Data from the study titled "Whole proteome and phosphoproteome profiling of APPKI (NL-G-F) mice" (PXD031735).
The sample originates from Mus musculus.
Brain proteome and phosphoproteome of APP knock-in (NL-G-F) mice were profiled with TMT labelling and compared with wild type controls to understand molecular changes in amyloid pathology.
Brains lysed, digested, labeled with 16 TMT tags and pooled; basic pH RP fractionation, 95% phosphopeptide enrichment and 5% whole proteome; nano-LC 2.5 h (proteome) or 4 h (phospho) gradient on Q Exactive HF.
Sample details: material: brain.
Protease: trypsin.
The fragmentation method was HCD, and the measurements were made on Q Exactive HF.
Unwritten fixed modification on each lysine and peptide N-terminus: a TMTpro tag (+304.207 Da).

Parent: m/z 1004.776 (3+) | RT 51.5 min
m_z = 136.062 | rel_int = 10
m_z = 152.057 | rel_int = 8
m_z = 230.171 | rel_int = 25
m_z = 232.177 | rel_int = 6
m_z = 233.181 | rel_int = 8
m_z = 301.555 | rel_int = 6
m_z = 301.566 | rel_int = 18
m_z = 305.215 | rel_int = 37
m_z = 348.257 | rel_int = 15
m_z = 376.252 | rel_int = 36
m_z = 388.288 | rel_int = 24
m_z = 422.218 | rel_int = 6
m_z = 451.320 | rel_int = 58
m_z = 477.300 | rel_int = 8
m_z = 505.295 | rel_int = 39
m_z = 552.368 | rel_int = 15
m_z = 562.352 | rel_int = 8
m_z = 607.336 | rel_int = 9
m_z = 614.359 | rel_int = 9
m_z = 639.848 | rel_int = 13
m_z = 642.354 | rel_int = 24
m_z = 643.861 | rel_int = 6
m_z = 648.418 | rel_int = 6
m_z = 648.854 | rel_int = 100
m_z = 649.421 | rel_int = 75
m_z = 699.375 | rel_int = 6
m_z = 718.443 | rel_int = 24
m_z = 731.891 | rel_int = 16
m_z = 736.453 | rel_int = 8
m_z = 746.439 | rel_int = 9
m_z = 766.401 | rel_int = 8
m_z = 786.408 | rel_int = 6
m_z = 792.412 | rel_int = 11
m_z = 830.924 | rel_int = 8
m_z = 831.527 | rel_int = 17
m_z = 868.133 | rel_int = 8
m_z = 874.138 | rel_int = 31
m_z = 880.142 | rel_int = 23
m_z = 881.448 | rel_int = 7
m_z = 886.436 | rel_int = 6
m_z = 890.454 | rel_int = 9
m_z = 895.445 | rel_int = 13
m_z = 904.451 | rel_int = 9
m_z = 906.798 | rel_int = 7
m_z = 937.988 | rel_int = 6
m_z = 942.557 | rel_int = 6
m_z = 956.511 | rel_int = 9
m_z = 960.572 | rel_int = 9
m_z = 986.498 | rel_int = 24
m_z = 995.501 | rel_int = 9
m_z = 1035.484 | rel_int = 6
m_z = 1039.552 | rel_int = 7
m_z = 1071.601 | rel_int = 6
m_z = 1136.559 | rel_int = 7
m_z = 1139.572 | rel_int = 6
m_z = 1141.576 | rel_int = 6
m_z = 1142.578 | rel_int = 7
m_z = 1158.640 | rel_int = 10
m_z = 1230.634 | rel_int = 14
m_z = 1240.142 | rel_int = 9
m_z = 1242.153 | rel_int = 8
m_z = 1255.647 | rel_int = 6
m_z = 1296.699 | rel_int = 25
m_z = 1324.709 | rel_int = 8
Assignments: y1 +K (451.320) | y2 +T (552.368) | y3 +P (649.421) | b1 +A (376.252) | b2 +E (505.295) | b3 +H (642.354) | b4 +G (699.375) | b5 +S (786.408) | b6(2+) +G (422.218) | b7 +L (956.511) | b9(2+) +TR (607.336) | y4-98 (718.443) | y5-98 (831.527) | y6-98 (960.572) | b8-18 (1039.552) | b10-98 (1296.699) | b10-98(2+) (648.854) | a1 (348.257) | a2 (477.300) | a3 (614.359) | intact tag (305.215)
Leading candidate: AEHGSGLTRT[+79.9663]PS[+79.9663]S[+79.9663]EEIS[+79.9663]PTK
Certainty: very high, 98%
Also possible: none
Mods: phosphorylation on T10, phosphorylation on S12, phosphorylation on S13 and phosphorylation on S17
Chemical formula: C102[13C]14H196N28[15N]4O52P4
Theoretical neutral mass: 3011.2978 Da
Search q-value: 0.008
Protein match: RalA-binding protein 1 (Ralbp1, Q62172)
Protein positions: 18-37
Precursor neutral mass: 3011.306 Da